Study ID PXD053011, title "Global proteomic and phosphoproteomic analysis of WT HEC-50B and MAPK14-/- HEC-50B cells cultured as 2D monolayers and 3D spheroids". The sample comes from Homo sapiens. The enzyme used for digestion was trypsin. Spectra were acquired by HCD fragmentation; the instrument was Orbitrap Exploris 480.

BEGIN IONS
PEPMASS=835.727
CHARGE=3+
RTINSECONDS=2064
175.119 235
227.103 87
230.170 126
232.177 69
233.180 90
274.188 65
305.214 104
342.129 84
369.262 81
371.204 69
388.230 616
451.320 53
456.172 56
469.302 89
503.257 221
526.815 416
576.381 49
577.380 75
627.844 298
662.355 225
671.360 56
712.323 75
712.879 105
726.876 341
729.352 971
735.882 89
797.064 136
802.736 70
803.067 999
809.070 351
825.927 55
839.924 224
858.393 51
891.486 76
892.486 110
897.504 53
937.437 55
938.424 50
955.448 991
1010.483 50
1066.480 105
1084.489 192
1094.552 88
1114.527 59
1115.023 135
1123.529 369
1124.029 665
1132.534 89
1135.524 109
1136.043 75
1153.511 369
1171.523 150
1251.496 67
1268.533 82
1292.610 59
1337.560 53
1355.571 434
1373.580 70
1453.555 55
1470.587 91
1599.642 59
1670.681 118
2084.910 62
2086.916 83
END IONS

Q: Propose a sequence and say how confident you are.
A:
* (tmtpro)-K(tmtpro)AEDSDS(ph)EPEPEDNVR (prob. 0.99)

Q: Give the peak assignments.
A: {"p-H3PO4+++": 803.07, "y8": 955.45, "y6": 729.35, "y3": 388.23, "y12-H3PO4": 1355.57, "b4++": 526.82, "y10-H3PO4": 1153.51, "b8-H3PO4++": 726.88, "b6++": 627.84, "y1": 175.12, "b7-H3PO4++": 662.36, "b10-H3PO4++": 839.92, "y4": 503.26, "y9": 1084.49, "y15-H3PO4": 1670.68, "y9-H2O": 1066.48, "intact tag": 305.21, "y13-H3PO4": 1470.59, "b3++": 469.30, "EP internal": 227.10, "PED internal": 342.13, "y11-H3PO4": 1268.53, "b1++": 369.26, "y6-NH3": 712.32, "y3-NH3": 371.20, "y10": 1251.50, "y2": 274.19, "y14-H3PO4": 1599.64, "PEDN internal": 456.17, "y12": 1453.56, "b11++": 937.44, "y7": 858.39, "y8-NH3": 938.42, "b13-H3PO4++": 1010.48}